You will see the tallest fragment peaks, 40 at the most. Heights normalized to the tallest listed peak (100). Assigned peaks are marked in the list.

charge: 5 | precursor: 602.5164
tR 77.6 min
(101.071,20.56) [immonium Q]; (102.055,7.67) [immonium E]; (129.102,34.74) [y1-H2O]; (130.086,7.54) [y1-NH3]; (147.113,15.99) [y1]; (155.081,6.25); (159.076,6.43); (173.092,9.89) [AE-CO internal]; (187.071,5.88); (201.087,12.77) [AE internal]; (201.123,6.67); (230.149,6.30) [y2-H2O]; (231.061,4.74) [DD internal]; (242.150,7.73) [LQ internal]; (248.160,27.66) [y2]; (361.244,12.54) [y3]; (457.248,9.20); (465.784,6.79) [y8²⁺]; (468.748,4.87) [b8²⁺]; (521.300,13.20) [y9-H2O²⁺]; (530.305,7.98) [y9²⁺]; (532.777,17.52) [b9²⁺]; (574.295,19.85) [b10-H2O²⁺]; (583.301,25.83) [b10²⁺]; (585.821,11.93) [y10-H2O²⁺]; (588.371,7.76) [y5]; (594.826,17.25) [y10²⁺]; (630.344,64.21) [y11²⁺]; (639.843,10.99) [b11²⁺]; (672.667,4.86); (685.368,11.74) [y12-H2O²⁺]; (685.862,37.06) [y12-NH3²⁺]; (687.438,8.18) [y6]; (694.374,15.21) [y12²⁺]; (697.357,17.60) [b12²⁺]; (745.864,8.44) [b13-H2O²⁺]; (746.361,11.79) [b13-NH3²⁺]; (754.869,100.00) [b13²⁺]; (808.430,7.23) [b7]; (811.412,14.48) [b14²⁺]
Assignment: KALQETHQQTLDDLQAEEDKVNILTK 99%
Modifications: none
Molecular formula: C128H214N36O47
Precursor error: -0.2 ppm
Intensity explained: 94%
Bonds covered: 17 of 25
Source protein: Myosin-8 (MYH8, P13535)
Residues: 1000-1025

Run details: The sample derives from Homo sapiens. Experimental condition: method: strong cation exchange fractionation; extract: strong cation exchange peptide fraction; fraction: SCX fraction 5. Digestion: trypsin. Precursor fragmentation: HCD.